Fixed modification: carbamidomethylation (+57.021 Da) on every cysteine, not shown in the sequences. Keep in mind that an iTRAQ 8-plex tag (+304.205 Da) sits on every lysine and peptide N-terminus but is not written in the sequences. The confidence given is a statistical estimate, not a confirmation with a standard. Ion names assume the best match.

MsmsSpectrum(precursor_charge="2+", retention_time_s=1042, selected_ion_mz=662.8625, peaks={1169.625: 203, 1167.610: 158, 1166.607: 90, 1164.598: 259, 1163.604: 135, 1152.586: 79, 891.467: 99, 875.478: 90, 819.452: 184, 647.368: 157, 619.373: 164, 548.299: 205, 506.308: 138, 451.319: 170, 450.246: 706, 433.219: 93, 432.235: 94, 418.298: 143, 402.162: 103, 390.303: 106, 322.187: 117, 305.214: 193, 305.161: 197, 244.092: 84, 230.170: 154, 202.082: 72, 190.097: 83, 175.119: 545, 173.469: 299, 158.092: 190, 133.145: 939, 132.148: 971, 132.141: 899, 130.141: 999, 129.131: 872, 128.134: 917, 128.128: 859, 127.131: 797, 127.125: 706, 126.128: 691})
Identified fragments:
m/z 175.119: y1 +R
m/z 322.187: y2 +F
m/z 450.246: y3 +Q
m/z 891.467: y7
m/z 548.299: b2 +EN
m/z 647.368: b3 +V
m/z 875.478: b5 +LD
m/z 158.092: y1-NH3
m/z 305.161: y2-NH3
m/z 432.235: y3-H2O
m/z 433.219: y3-NH3
m/z 619.373: a3
m/z 305.214: intact tag
Candidates, best first:
#1 ENVLDQFR | 99%
Intensity explained: 20%
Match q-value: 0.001
Taxon: Saccharomyces cerevisiae
Order not shown by the fragments: L4-D5

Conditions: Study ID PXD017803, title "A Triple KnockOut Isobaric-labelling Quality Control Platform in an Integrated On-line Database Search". The sample comes from Saccharomyces cerevisiae. Digestion protease: trypsin. Peptides were fragmented with HCD.